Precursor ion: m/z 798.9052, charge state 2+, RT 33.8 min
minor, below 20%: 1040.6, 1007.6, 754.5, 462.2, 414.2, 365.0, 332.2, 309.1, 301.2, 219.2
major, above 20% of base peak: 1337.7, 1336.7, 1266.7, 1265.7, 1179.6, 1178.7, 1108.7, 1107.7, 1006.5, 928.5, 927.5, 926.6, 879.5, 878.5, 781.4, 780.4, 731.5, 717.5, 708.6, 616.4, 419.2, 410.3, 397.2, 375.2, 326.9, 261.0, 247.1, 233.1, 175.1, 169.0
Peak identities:
ion	m/z
y1	175.1
a2	233.1
b2	261.0
b3	332.2
y3	375.2
b4	419.2
a5	462.2
y5	616.4
y13²⁺	717.5
y6	731.5
y7	878.5
y7+i	879.5
y8	1006.5
y8+i	1007.6
y9	1107.7
y9+i	1108.7
y10	1178.7
y10+i	1179.6
y11	1265.7
y11+i	1266.7
y12	1336.7
y12+i	1337.7
Match: YPASATQFDQISIR (prob. 99%)
Modifications: none; Chemical formula: C71H109N19O23; Precursor mass error: +0.9 ppm; Explained intensity: 70%; Bonds covered: 11 of 13; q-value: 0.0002; Observed mass: 1595.796 Da

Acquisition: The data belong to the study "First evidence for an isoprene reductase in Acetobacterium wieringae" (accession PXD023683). Recorded for this sample: organism: enrichment culture (Acetobacterium wieringae and Comamonas sp.); material: cells; medium: H2/bicarbonate minimal medium; treatment: isoprene; time: 10 days. Proteins were subjected to digestion with trypsin. Acquisition details: instrument Orbitrap Fusion Lumos, fragmentation HCD. The fragment scans are low resolution (about ±0.5 m/z).